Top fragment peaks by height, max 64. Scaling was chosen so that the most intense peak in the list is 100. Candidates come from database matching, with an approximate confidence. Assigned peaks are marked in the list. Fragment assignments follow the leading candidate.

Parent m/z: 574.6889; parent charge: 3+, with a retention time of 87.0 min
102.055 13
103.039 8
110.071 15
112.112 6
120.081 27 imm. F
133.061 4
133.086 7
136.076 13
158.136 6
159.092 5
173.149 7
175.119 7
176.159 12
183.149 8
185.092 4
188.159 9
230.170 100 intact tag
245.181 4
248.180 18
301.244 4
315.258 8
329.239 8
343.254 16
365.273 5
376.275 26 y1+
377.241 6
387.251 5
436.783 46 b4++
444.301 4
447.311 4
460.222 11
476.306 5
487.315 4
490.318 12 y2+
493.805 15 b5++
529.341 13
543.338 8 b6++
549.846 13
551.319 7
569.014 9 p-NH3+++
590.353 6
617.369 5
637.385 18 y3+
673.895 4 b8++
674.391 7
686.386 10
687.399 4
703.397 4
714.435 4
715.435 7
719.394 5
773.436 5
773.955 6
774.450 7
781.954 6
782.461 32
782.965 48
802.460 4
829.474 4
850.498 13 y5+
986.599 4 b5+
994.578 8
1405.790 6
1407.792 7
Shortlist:
#1 (+229.16)-GK(+229.16)LDNVFNK(+229.16) 0.99
Mods: a TMT 6/10/11-plex tag on the N-terminus, a TMT 6/10/11-plex tag on K2 and a TMT 6/10/11-plex tag on K9
Chemical formula: C70[13C]12H135N16[15N]3O20
Intensity explained: 39%
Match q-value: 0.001
Order taken from the database: G1-D4

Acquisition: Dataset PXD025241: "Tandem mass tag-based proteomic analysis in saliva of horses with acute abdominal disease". The origin of the sample is Equus caballus. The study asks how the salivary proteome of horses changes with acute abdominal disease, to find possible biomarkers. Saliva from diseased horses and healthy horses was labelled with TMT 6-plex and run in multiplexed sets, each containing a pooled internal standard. Recorded for this sample: material: saliva; mixed conditions: acute abdominal disease and healthy horses with pooled internal standard. Proteins were proteolysed with trypsin. For these measurements the instrument was Q Exactive Plus.